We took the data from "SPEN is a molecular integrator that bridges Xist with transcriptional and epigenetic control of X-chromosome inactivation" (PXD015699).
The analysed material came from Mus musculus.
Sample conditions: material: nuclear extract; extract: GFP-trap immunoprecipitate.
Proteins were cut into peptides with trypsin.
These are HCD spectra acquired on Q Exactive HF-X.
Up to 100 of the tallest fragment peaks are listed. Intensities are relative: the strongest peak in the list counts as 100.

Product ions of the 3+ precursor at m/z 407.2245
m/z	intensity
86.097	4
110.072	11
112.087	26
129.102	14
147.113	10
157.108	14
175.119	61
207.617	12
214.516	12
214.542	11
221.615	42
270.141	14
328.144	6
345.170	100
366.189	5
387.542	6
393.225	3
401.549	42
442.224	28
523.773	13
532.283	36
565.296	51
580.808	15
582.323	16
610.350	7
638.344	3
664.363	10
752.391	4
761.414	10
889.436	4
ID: RMGPPVGGHRR (secure, 99%)
Mods: none
Precursor error: +0.0 ppm
Intensity explained: 84%
Bond coverage: 7 of 10
Protein's organism: Mus musculus
Observed mass: 1218.652 Da
Identified fragments: {"imm. H": 110.072, "imm. R-NH3": 112.087, "y1-H2O": 157.108, "y1": 175.119, "b4 2+": 221.615, "b5 2+": 270.141, "b3-NH3": 328.144, "b3": 345.170, "precursor-NH3 3+": 401.549, "b4": 442.224, "y10-NH3 2+": 523.773, "y10 2+": 532.283, "y5-NH3": 565.296, "y5": 582.323, "a6": 610.350, "b6": 638.344, "y6-NH3": 664.363, "b8": 752.391, "y7-NH3": 761.414}